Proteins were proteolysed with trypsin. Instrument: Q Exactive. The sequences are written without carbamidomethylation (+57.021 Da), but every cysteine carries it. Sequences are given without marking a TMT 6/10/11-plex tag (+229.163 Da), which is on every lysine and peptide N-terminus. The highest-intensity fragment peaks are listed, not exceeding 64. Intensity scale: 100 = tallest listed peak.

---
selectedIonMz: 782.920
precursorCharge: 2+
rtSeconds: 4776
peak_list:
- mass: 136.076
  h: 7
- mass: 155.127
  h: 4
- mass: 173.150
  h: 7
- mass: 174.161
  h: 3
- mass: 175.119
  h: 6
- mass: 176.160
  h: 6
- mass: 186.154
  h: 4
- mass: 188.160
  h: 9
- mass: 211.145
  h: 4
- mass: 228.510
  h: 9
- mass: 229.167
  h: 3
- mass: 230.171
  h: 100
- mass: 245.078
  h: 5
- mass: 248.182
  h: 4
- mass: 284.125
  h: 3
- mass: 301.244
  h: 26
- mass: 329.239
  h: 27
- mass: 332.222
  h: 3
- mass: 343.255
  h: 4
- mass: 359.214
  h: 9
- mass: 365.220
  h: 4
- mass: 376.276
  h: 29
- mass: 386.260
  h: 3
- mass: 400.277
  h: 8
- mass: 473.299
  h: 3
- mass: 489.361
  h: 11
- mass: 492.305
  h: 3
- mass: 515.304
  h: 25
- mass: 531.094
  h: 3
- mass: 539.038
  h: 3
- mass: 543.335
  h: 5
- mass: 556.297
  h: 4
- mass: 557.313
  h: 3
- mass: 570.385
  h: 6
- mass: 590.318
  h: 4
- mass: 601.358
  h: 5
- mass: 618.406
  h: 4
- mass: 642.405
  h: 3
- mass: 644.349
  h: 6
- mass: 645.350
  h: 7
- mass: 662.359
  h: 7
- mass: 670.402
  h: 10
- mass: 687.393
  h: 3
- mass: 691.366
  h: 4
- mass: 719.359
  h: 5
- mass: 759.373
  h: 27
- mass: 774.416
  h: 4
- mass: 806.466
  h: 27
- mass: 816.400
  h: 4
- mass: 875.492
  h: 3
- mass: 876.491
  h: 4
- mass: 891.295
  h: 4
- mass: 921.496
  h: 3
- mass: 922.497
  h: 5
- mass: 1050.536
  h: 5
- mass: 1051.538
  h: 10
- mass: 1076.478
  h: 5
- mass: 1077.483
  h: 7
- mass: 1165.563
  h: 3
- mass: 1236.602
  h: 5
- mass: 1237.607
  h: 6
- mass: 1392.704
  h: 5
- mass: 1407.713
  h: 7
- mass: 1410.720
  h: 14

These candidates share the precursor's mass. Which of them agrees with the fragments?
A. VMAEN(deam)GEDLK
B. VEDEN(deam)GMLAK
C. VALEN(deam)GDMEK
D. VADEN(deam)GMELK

D - VADEN(deam)GMELK. In terms of matched b and y ions, the counts are 5 for A, 3 for B, 6 for C and 15 for D.

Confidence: near certain
Peak assignments: 230.17: tag ion, 301.24: a1, 329.24: b1, 376.28: y1, 400.28: b2, 489.36: y2, 515.30: b3, 618.41: y3, 644.35: b4, 759.37: b5, 806.47: y5, 816.40: b6, 921.50: y6, 1050.54: y7, 1076.48: b8, 1165.56: y8, 1236.60: y9, 1237.61: y9 isotope